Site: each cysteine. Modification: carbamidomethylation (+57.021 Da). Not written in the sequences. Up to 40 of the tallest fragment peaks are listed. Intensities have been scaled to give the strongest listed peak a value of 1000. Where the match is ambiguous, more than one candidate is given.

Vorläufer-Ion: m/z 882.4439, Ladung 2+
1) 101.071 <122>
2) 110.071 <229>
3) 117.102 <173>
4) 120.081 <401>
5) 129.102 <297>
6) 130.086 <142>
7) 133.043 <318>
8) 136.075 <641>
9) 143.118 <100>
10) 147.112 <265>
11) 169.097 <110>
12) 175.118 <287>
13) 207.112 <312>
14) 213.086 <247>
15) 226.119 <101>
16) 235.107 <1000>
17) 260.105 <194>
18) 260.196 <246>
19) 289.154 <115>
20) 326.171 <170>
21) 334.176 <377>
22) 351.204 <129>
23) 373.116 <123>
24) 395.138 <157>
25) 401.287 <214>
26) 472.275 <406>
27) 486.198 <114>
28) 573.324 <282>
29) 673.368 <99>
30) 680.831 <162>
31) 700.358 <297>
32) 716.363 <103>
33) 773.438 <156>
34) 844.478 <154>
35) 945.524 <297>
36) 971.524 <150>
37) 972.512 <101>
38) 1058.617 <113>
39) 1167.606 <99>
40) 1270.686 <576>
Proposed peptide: YAVCPDITATVTPDLK, probability 99%
Molecular formula: C78H126N18O26S
From protein: Phosphoribosylformylglycinamidine synthase (PFAS, O15067)
Position in protein: 828-843
Precursor neutral mass: 1762.873 Da
Annotated peaks: y1 at 147.112, y2 at 260.196, y4 at 472.275, y5 at 573.324, y7 at 773.438, y8 at 844.478, y9 at 945.524, y10 at 1058.617, y12 at 1270.686, b2 at 235.107, b3 at 334.176, y1-H2O at 129.102, y1-NH3 at 130.086, a2 at 207.112, internal-PD at 213.086, internal-VC at 260.105, internal-PDI at 326.171, internal-CPD at 373.116, internal-CPDI at 486.198, imm. C(cam) at 133.043, imm. Y at 136.075

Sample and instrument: The sample was taken from Homo sapiens. Conditions of this sample: run type: fraction series; strain: MHCC97H; material: cells; health: hepatocellular carcinoma; method: Q Exactive, data-dependent LC-MS/MS. Ion dissociation was performed by HCD.